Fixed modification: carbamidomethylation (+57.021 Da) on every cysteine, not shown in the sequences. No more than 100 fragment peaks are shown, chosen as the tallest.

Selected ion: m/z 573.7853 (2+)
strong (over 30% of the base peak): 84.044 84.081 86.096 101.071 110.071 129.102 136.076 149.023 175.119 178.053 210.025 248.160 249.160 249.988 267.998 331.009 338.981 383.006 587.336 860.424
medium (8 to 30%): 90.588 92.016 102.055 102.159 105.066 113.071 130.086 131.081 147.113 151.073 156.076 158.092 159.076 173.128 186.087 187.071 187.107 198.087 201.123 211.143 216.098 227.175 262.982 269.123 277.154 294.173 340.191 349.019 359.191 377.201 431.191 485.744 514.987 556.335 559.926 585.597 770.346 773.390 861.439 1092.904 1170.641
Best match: ASQSGEPLETK, 99%
PTMs: none
Molecular formula: C47H79N13O20
Precursor error: -0.3 ppm
Matched intensity: 35%
Backbone bonds with an ion: 8 of 10
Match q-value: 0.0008
Measured neutral mass: 1145.556 Da
Residues whose order the peaks leave open: A1-S2, P7-L8
Fragment matches:
Imm-E-H2O 84.044
Imm-K-NH3 84.081
Imm-L/I 86.096
Imm-Q 101.071
Imm-E 102.055
y1-H2O 129.102
y1-NH3 130.086
a2 131.081
y1 147.113
b2 159.076
y2 248.160
b3-H2O 269.123
y5++ 294.173
y3-H2O 359.191
y3 377.201
b5 431.191
y9-H2O++ 485.744
y5 587.336
y7 773.390
y8 860.424

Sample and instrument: The biological source of the sample is Mus musculus. Experimental condition: strain: C57BL/6J; material: testis; time: 8 weeks of age; extract: calmodulin immunoprecipitation eluate. For digestion, trypsin was used. Instrument used: Q Exactive HF. Peaks come from MaxQuant's processed lists, in which most multiply charged fragments are given as 1+.